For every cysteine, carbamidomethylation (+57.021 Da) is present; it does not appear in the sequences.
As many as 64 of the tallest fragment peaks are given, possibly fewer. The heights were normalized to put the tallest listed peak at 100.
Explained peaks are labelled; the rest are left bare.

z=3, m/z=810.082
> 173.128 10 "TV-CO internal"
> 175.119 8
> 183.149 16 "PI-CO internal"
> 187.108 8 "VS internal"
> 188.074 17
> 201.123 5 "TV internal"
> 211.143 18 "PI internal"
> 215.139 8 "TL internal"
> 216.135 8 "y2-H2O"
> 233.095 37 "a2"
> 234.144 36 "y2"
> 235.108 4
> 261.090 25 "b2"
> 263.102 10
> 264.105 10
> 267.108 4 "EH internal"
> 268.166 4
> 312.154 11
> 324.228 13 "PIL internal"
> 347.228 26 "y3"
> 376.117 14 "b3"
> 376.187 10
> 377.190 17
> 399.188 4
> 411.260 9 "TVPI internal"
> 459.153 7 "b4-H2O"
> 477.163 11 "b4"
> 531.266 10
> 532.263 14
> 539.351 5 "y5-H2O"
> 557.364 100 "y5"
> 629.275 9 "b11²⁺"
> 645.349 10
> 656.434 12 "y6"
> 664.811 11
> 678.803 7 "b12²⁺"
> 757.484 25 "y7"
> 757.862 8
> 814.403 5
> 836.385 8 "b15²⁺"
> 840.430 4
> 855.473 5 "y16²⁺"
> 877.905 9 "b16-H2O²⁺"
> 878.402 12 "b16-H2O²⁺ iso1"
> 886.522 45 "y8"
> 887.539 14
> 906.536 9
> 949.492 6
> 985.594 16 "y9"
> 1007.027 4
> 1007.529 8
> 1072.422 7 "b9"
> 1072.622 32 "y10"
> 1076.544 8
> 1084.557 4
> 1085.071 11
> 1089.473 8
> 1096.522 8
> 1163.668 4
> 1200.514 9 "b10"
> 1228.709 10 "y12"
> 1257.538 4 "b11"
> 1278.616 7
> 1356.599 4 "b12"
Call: MEDTLEHTDKGVSVETVPILSK [confident, 99%]
Formula: C104H174N26O38S
Theoretical neutral mass: 2427.2203 Da
Bond coverage: 15 of 21
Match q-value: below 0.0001
Order not shown by the fragments: M1-E2, L5-E6, H7-D9, P18-I19, S21-K22

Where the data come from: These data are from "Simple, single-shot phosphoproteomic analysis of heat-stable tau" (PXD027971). Species in the dataset: Macaca mulatta and Rattus norvegicus. The sample: material: dorsolateral prefrontal cortex; time: 25.3 years of age; age group: aged; extract: heat-stable fraction, total lysate (unenriched). Proteolytic enzyme: trypsin. What were the spectra measured on? Q Exactive.